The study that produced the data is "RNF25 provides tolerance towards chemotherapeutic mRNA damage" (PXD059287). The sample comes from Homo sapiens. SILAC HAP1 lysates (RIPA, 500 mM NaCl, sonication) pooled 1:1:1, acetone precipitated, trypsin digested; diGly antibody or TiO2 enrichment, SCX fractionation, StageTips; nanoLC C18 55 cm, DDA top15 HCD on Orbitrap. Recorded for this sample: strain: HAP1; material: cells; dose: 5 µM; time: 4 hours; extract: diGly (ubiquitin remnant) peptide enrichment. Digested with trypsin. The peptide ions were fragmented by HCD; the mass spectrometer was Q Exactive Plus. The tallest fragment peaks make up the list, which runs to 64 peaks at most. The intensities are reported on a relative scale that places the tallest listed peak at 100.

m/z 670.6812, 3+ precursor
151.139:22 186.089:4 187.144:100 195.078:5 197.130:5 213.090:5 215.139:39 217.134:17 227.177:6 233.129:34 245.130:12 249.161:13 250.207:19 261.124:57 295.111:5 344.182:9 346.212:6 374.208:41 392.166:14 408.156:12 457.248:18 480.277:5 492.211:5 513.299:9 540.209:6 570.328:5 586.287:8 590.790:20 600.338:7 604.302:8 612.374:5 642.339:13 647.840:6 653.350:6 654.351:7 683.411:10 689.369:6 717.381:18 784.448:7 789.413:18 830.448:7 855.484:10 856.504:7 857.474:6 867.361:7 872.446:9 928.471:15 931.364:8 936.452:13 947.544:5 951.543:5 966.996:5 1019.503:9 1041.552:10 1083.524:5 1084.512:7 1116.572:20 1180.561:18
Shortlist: {"TLEPYILPFM(ox)FYNDVK(+4)": "confident, 99%"}
Mass error: +3.0 ppm
Matched intensity: 69%
Cleavages seen: 11 of 15
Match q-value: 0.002
Protein match: Structural maintenance of chromosomes flexible hinge domain-containing protein 1 (SMCHD1, A6NHR9)
Residues whose order the peaks leave open: T1-L2, P4-Y5, Y12-D14
Labelled peaks: 151.14 y1, 187.14 a2, 197.13 b2-H2O, 215.14 b2, 217.13 int(PF-CO), 227.18 int(IL), 233.13 int(PY-CO), 245.13 int(PF), 250.21 y2, 261.12 int(PY), 295.11 int(FM(ox)), 344.18 b3, 374.21 int(PYI), 392.17 int(PFM(ox)), 492.21 int(YNDV), 540.21 int(FYND), 586.29 b5-H2O, 590.79 y9(2+), 604.30 b5, 642.34 y5, 717.38 b6, 789.41 y6, 872.45 y7-CH4SO, 936.45 y7, 1083.52 y8, 1116.57 y9-CH4SO, 1180.56 y9